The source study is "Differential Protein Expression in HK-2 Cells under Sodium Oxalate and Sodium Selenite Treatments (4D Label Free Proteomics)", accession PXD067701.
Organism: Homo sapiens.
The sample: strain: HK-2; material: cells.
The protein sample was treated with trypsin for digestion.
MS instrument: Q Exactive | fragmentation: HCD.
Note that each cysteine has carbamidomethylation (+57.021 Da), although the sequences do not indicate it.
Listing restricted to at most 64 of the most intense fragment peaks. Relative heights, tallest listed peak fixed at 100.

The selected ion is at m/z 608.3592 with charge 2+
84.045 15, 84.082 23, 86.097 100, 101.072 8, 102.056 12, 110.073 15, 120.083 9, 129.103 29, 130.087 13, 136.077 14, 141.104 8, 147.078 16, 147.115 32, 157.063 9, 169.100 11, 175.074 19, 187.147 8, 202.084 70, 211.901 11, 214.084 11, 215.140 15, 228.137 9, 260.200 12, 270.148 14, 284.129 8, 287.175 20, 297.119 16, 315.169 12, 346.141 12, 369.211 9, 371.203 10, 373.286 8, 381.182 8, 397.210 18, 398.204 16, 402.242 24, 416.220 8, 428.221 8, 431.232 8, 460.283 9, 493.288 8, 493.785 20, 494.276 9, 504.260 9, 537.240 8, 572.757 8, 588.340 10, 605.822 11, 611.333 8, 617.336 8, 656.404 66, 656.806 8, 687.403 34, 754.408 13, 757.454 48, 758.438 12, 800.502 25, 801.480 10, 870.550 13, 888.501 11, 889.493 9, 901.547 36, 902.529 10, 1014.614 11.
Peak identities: {"immonium E-H2O": 84.045, "immonium K-NH3": 84.082, "immonium L/I": 86.097, "immonium Q": 101.072, "immonium E": 102.056, "y1-H2O": 129.103, "y1-NH3": 130.087, "y1": 147.115, "b2": 202.084, "y2": 260.200, "a3": 287.175, "b3": 315.169, "b4-H2O": 398.204, "b4": 416.220, "int. VQAE": 428.221, "y4": 460.283, "y5": 588.340, "y6": 687.403, "y7": 800.502, "y8": 901.547}
Suggested sequence: SNLTIVQAEIK
Estimated probability: 0.99
Chemical formula: C53H94N14O18
Calculated mass: 1214.6871 Da
Precursor error: +13.8 ppm
Bond coverage: 8 of 10
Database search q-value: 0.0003
Measured neutral mass: 1214.704 Da
Termini: one end was not made by the enzyme
Order not shown by the fragments: S1-N2, A8-E9